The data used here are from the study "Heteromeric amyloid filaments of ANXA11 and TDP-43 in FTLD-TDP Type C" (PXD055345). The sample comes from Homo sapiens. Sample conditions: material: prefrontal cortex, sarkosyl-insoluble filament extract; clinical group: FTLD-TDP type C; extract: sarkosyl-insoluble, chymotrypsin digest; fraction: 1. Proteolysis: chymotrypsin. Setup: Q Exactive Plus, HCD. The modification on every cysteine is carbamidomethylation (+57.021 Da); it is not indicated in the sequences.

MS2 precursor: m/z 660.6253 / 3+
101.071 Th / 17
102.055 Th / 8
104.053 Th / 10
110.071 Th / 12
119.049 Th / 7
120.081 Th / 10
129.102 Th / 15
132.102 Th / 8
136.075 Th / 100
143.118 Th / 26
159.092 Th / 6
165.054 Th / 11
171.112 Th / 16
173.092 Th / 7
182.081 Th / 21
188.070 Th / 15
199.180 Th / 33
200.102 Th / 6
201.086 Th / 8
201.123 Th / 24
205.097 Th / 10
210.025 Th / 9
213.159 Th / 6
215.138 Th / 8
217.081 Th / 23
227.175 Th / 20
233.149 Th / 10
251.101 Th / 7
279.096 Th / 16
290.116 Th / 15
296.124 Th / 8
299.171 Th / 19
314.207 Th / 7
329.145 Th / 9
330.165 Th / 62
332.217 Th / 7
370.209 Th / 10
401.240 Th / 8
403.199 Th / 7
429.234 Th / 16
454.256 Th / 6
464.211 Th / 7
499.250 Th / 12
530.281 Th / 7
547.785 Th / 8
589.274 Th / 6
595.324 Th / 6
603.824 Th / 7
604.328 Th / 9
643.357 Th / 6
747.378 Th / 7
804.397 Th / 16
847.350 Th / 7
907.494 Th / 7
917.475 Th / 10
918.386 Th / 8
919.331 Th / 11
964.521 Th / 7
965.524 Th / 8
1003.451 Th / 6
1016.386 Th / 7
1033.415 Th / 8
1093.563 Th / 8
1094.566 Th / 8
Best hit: AVQAELGDYDAEEHVGNY 0.99
PTMs: none; Elemental formula: C85H122N22O33; Theoretical neutral mass: 1978.8545 Da; Precursor mass error: -0.2 ppm; Explained intensity: 37%; Cleavages seen: 10 of 17; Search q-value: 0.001; From protein: Band 4.1-like protein 1 (EPB41L1, Q9H4G0); Organism: Homo sapiens; Measured neutral mass: 1978.854 Da; Order not fixed by the main ion series: A1-V2, L6-Y9, H14-G16
Peak assignments: y1 = 182.081; y2 = 296.124; y5 = 589.274; y7 = 847.350; y8 = 918.386; y9 = 1033.415; b2 = 171.112; b3 = 299.171; b4 = 370.209; b5 = 499.250; y2-NH3 = 279.096; y9-NH3 = 1016.386; a2 = 143.118; internal QAE = 329.145; imm(Q) = 101.071; imm(E) = 102.055; imm(H) = 110.071; imm(Y) = 136.075